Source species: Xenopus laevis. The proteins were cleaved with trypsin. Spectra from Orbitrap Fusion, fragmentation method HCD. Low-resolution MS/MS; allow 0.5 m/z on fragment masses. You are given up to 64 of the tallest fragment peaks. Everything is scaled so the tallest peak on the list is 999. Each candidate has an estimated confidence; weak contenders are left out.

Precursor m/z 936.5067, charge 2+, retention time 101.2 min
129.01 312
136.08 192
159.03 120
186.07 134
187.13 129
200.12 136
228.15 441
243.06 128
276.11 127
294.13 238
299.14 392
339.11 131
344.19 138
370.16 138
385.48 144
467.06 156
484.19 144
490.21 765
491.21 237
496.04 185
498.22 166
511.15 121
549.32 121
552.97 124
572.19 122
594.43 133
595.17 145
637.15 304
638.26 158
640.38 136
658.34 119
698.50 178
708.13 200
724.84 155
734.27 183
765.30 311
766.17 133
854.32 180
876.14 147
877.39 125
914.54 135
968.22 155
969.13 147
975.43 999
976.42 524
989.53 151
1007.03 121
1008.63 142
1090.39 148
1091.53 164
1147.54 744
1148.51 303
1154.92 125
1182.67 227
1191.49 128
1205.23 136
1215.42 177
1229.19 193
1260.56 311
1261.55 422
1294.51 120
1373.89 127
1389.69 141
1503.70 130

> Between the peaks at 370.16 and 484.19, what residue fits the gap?
The gap is 114.03, which matches asparagine (N), residue mass 114.04.

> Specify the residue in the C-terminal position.
Lysine, i.e. K.

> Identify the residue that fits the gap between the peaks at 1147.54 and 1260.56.
The distance between the peaks is 113.02, which fits the residue mass of leucine or isoleucine (L/I), 113.08.

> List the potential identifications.
VQAANQLGDPLGAFPVFK (prob. 99%)

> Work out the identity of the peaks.
y1-H2O (129.01), a2 (200.12), b2 (228.15), y2-H2O (276.11), y2 (294.13), b3 (299.14), b4 (370.16), b5-NH3 (467.06), b5 (484.19), y4 (490.21), y4 M+1 (491.21), b6-NH3 (595.17), y5 (637.15), y5 M+1 (638.26), b7-NH3 or y6 (708.13), y7 (765.30), y7 M+1 (766.17), y9 (975.43), y9 M+1 (976.42), y10 (1090.39), y11 (1147.54), y11 M+1 (1148.51), y12 (1260.56)

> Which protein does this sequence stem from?
N-alpha-acetyltransferase 40 (naa40, Q6NUH2), residues 29 to 46.

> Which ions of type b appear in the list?
b2, b3, b4 and b5.

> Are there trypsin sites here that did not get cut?
No missed sites.

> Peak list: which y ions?
y2, y4, y5, y7, y9, y10, y11 and y12.